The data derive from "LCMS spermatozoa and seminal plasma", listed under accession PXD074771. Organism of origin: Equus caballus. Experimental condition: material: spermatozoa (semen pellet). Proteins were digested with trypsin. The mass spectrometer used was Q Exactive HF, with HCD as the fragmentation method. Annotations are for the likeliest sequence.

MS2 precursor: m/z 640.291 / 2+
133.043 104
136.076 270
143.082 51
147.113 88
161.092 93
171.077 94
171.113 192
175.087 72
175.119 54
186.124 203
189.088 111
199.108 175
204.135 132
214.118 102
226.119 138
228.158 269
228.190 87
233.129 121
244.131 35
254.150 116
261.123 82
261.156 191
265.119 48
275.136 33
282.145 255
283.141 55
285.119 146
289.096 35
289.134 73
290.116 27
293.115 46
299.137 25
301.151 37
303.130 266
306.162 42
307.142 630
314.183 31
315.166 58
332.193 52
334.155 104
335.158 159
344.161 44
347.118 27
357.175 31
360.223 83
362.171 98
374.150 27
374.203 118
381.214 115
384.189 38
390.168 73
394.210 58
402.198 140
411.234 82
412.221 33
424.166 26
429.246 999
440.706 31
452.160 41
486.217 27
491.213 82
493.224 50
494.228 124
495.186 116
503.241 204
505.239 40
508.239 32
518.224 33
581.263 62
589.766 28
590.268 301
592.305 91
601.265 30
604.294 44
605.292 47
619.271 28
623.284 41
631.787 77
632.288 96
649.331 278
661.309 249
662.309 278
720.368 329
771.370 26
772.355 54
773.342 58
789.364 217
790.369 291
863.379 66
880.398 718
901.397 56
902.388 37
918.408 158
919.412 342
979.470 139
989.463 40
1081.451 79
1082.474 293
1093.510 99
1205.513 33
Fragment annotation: 175.119 is y(1) +R, 503.241 is y(4) +PC[Carbamidomethyl]A, 604.294 is y(5) +T, 661.309 is y(6) +G, 789.364 is y(7) +Q, 918.408 is y(8) +E, 589.766 is y(10)^2 +PY, 199.108 is b(2) +TP, 362.171 is b(3) +Y, 491.213 is b(4) +E, 619.271 is b(5) +Q, 486.217 is y(4)-NH3, 344.161 is b(3)-H2O, 601.265 is b(5)-H2O, 171.113 is a(2), 133.043 is Imm-C(cam), 136.076 is Imm-Y
Matches:
1. TPYEQGTPC[Carbamidomethyl]AR, very strong, 98%
Mods: carbamidomethylation on C9; Cleavages seen: 8 of 10; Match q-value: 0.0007; Precursor neutral mass: 1278.567 Da; Termini: one end was not made by the enzyme